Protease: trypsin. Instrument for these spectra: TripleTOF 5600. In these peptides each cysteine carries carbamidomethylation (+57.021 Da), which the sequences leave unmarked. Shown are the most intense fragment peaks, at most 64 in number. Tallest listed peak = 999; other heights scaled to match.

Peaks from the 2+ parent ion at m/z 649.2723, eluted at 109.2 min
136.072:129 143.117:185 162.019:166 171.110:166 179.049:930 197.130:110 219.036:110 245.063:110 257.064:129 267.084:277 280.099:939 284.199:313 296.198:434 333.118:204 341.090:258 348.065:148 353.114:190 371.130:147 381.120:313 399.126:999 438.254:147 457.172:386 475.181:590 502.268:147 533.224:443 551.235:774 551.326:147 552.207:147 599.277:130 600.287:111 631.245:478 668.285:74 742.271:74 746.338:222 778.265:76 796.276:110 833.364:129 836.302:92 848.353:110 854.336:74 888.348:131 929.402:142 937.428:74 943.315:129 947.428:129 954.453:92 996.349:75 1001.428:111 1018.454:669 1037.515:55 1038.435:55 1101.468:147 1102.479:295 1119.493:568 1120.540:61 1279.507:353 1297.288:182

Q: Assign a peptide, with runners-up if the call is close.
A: GILAM[+15.9949]DESNATC, probability 0.99

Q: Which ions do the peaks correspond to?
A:
a2	143.117
b2	171.110
y1	179.049
y2	280.099
b3	284.199
y3-H2O	333.118
b5	502.268
y5	552.207
b6-H2O	599.277
b7	746.338
y7-H2O	778.265
y7	796.276
b8	833.364
b9-H2O	929.402
y8	943.315
b9	947.428
b10-CH4SO	954.453
y9-H2O	996.349
b10-NH3	1001.428
b10	1018.454
b11-H2O	1101.468
b11-NH3	1102.479
b11	1119.493

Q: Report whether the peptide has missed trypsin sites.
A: The peptide contains none.

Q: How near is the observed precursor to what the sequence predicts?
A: Theoretical m/z 649.2736; mass error -2.0 ppm.